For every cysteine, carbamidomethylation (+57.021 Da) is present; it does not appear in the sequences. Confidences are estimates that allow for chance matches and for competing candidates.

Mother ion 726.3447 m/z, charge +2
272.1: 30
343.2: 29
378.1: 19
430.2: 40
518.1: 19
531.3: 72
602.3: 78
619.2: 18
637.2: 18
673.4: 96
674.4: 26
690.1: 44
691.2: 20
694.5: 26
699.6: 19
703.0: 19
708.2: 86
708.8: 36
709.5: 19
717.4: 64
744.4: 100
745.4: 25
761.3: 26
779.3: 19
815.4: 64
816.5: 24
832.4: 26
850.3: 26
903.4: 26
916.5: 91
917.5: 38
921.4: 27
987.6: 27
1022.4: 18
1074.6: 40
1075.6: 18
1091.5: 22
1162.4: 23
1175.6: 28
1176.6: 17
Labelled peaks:
272.1	y2
343.2	y3
430.2	y4
531.3	y5
602.3	y6
673.4	y7
744.4	y8
815.4	y9
916.5	y10
987.6	y11
1074.6	y12
1175.6	y13
378.1	b3
637.2	b6
708.2	b7
779.3	b8
850.3	b9
921.4	b10
1022.4	b11
518.1	b5-H2O
619.2	b6-H2O
761.3	b8-H2O
832.4	b9-H2O
903.4	b10-H2O
1091.5	b12-H2O
1162.4	b13-H2O
717.4	prec-H2O(2+)
674.4	y7 M+1
745.4	y8 M+1
816.5	y9 M+1
917.5	y10 M+1
1075.6	y12 M+1
1176.6	y13 M+1
Possible sequences: {"M[Oxidation]ETSATAAAATSAPR": "high, 98%"}
Formula: C57H98N18O24S
Mass error: +1.8 ppm
Bonds covered: 12 of 14
Precursor neutral mass: 1450.675 Da
Residues whose order the peaks leave open: M1-E2, P14-R15

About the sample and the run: Source organism: Mycobacterium tuberculosis variant bovis BCG. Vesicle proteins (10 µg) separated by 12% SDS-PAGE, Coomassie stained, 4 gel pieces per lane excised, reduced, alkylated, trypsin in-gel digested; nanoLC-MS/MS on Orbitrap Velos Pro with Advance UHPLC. Recorded for this sample: strain: BCG; material: membrane vesicles; extract: SDS-PAGE in-gel tryptic digest. The peptides result from digestion with trypsin. Instrument = LTQ Orbitrap Velos Pro. The fragment scans are low resolution (about ±0.5 m/z).